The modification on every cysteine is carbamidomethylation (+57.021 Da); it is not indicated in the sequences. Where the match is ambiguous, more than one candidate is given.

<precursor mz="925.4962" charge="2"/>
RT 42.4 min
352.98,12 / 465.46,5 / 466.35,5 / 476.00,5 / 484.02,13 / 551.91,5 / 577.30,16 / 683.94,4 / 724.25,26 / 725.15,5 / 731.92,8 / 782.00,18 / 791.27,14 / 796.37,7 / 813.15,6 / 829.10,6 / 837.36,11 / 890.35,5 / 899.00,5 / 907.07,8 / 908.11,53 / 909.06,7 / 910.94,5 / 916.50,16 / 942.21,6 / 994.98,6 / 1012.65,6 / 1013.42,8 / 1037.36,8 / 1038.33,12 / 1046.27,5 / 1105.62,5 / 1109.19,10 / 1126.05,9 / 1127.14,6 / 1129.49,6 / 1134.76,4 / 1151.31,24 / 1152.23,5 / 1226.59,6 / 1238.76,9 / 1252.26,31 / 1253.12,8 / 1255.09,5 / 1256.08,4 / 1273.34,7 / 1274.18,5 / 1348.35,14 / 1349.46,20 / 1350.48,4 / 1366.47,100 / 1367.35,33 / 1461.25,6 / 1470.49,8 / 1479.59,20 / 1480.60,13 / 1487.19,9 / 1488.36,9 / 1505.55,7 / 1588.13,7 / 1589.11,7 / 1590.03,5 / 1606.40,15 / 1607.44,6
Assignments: 476.00 [y4], 577.30 [y5 +T], 724.25 [y6 +F], 837.36 [y7 +L], 908.11 [y8 +A], 1037.36 [y9 +E], 1151.31 [y10 +N], 1252.26 [y11 +T], 1366.47 [y12 +N], 1479.59 [y13 +I], 791.27 [y14²⁺ +T], 484.02 [b5], 813.15 [b8 +NTN], 942.21 [b9 +E], 1013.42 [b10 +A], 1273.34 [b12 +LF], 1505.55 [b14 +TM], 1606.40 [b15 +T], 890.35 [y8-H2O], 1348.35 [y12-H2O], 1349.46 [y12-NH3], 352.98 [b4-H2O], 796.37 [b8-NH3], 916.50 [precursor-H2O²⁺], 725.15 [y6+i], 909.06 [y8+i], 1152.23 [y10+i], 1253.12 [y11+i], 1274.18 [b12+i], 1350.48 [y12-NH3+i], 1367.35 [y12+i], 1480.60 [y13+i], 1607.44 [b15+i]
Likeliest peptide: LGVTINTNEALFTMTPK
Reliability: 0.99
Not ruled out: none close
Modifications: none
Molecular formula: C82H136N20O26S
Theoretical neutral mass: 1848.9655 Da
Precursor mass error: +6.7 ppm
Backbone bonds with an ion: 13 of 16
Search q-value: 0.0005
Taxon: Trichococcus patagoniensis
Measured neutral mass: 1848.978 Da
Order not shown by the fragments: L1-V3, P16-K17

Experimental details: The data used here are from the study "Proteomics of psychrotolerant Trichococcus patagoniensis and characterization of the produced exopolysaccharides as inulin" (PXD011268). The sample under study is from Trichococcus patagoniensis. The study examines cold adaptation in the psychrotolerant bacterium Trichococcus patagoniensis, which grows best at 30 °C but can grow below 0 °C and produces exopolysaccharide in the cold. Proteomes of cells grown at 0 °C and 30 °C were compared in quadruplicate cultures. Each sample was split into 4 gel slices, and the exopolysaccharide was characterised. Sample conditions: strain: DSM 18806T; material: cells; treatment: growth at 30 °C; extract: French press lysate, in-gel tryptic digest; fraction: gel slice b. Proteins were subjected to digestion with trypsin. Fragmentation was carried out by CID, with LTQ Orbitrap as the instrument. The fragment scans are low resolution (about ±0.5 m/z).